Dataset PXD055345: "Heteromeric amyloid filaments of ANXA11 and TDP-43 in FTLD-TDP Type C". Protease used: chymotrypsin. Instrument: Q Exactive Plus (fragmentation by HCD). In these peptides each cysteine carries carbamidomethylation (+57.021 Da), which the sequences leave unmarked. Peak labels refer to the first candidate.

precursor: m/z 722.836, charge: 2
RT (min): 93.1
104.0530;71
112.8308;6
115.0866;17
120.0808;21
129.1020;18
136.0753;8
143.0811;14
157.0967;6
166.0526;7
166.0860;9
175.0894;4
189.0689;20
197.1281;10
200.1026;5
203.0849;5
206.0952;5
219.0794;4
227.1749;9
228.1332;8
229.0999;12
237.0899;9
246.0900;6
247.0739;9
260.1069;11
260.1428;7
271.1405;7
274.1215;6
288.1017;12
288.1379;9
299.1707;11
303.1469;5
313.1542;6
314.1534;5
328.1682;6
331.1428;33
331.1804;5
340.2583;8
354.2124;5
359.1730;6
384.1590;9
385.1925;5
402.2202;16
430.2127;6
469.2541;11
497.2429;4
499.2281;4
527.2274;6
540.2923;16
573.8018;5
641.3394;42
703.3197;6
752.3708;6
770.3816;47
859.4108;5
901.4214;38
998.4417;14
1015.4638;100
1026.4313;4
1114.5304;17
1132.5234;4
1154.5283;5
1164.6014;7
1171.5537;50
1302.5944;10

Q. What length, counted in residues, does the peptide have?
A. Residues: 13.

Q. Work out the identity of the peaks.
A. y8 1015.4638, imm M 104.0530, y10 1171.5537, y6 770.3816, y5 641.3394, y7 901.4214, b4 331.1428, imm F 120.0808, int(MG) 189.0689, int(GV-CO) 129.1020, y9 1114.5304, a2 115.0866, y4 540.2923, y8-NH3 998.4417, b2 143.0811, int(AMG) 260.1069, y3 469.2541, y11 1302.5944, int(MGV) 288.1379, y1 166.0860, int(GVN) 271.1405, y2 313.1542, int(AMGV) 359.1730, b3 274.1215, y6-H2O 752.3708, int(NM) 246.0900, b6-NH3 527.2274, b5 430.2127, int(GV) 157.0967, y10-NH3 1154.5283, a4 303.1469, int(AM) 203.0849, y8-H2O 2+ 499.2281, b11 1132.5234, int(AM-CO) 175.0894

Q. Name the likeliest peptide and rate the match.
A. AAMGVNMETARFF (prob. 0.99)

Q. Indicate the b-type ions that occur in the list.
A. b2, b3, b4, b5 and b11.

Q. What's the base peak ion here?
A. The m/z 1015.4638 peak is y8, meaning the last 8 residues (NMETARFF), charge 1+.

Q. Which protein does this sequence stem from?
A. V-type proton ATPase subunit B, kidney isoform (ATP6V1B1, P15313), residues 226 to 238; it is shared, with other genes numbering 1.